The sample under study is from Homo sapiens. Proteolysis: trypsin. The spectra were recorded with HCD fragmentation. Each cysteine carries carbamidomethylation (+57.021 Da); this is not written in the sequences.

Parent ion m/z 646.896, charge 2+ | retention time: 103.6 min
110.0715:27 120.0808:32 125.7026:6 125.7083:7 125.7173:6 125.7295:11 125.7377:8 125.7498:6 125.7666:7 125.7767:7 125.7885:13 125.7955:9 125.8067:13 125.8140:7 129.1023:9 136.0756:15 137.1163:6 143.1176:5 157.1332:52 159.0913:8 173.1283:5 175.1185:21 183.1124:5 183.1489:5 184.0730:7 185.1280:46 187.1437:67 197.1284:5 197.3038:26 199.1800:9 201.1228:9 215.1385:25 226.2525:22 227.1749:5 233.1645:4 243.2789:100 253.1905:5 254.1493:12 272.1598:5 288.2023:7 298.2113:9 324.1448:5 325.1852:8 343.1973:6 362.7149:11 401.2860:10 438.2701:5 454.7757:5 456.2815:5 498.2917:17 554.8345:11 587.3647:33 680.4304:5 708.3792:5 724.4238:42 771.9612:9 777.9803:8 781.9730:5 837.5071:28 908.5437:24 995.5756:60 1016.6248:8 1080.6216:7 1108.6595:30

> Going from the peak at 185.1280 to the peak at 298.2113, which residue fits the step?
Between the peaks lies a gap of 113.0833, matching leucine or isoleucine (L/I), for which the residue mass is 113.0841.

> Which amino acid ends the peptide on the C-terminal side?
Arginine, written R.

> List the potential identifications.
ALLSALHWLLR, probability 99%

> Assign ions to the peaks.
175.1185 is y1+; 288.2023 is y2+; 401.2860 is y3+; 587.3647 is y4+; 724.4238 is y5+; 362.7149 is y5++; 837.5071 is y6+; 908.5437 is y7+; 454.7757 is y7++; 995.5756 is y8+; 498.2917 is y8++; 1108.6595 is y9+; 554.8345 is y9++; 185.1280 is b2+; 298.2113 is b3+; 456.2815 is b5+; 438.2701 is b5-H2O+; 157.1332 is a2+; 173.1283 is internal LS-CO; 183.1124 is internal LS-H2O; 199.1800 is internal LL-CO; 201.1228 is internal LS; 227.1749 is internal LL; 254.1493 is internal LSA-H2O; 272.1598 is internal LSA; 324.1448 is internal HW; 110.0715 is H immonium; 159.0913 is W immonium

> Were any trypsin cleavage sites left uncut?
Missed sites: 0.